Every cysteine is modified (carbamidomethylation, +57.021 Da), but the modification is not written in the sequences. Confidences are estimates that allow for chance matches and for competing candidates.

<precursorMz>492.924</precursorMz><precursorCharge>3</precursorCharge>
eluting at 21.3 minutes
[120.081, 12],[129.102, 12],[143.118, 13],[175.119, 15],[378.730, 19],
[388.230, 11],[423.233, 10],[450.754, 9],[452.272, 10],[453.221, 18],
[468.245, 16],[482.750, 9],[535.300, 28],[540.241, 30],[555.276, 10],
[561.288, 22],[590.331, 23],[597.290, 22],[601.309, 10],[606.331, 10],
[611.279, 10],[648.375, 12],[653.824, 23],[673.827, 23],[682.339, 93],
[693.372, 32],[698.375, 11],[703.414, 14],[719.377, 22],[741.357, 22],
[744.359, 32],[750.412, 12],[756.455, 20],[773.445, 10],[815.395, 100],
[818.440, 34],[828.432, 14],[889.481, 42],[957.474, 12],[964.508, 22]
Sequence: IGNAFENLTDARR (90%)
Share of listed intensity explained: 28%; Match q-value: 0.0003; Neutral mass: 1475.750 Da
Identified fragments:
[120.081, 12] imm. F,[129.102, 12] ?,[143.118, 13] a2,[175.119, 15] y1,[378.730, 19] ?,
[388.230, 11] ?,[423.233, 10] y7++,[450.754, 9] ?,[452.272, 10] ?,[453.221, 18] ?,
[468.245, 16] ?,[482.750, 9] ?,[535.300, 28] ?,[540.241, 30] ?,[555.276, 10] ?,
[561.288, 22] y9++,[590.331, 23] ?,[597.290, 22] ?,[601.309, 10] y5-NH3,[606.331, 10] ?,
[611.279, 10] ?,[648.375, 12] ?,[653.824, 23] y11++,[673.827, 23] y12-NH3++,[682.339, 93] y12++,
[693.372, 32] ?,[698.375, 11] ?,[703.414, 14] ?,[719.377, 22] ?,[741.357, 22] ?,
[744.359, 32] ?,[750.412, 12] ?,[756.455, 20] ?,[773.445, 10] ?,[815.395, 100] ?,
[818.440, 34] ?,[828.432, 14] y7-NH3,[889.481, 42] ?,[957.474, 12] y8-NH3,[964.508, 22] ?

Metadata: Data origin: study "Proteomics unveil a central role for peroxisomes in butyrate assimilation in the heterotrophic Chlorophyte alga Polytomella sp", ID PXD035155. The origin of the sample is Polytomella sp. SAG 198.80. Conditions of this sample: strain: SAG 198.80; material: cells; medium: HBP medium with butyrate (1 gC/L); time: exponential growth phase. Protein cleavage by trypsin. Spectrometer: Q Exactive HF.